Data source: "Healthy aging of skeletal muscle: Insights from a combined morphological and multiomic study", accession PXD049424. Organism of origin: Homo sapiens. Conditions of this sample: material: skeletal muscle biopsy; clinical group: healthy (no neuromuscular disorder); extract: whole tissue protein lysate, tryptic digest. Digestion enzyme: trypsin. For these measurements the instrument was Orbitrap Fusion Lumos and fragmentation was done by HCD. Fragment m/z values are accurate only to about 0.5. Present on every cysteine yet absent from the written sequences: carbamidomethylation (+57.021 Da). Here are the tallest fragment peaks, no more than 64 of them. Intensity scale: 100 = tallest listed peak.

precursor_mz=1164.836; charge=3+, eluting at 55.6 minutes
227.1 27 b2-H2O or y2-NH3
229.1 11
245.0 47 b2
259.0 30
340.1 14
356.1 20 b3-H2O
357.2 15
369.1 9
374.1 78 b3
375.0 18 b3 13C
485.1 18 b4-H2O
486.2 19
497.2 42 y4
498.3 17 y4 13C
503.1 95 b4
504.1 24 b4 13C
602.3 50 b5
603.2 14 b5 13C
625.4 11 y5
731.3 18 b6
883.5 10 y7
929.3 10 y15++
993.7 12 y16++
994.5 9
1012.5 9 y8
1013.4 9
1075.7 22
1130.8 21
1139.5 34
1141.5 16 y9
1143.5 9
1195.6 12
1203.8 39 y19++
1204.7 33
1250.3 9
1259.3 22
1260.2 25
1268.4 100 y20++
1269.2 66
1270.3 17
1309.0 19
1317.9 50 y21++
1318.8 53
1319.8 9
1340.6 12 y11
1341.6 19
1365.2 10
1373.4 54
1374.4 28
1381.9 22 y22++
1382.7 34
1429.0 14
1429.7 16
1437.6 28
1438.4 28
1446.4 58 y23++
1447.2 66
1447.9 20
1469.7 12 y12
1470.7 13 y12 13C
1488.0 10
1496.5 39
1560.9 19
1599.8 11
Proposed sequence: [Acetyl]-SDEEVEQVEEQYEEEEEAQEEEEKPRPK 99%
Elemental formula: C144H218N36O65; Theoretical neutral mass: 3491.4860 Da; Bond coverage: 17 of 27; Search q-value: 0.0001; Source protein: Isoform 5 of Troponin T, fast skeletal muscle (TNNT3, P45378-5); Protein's organism: Homo sapiens; Observed mass: 3491.486 Da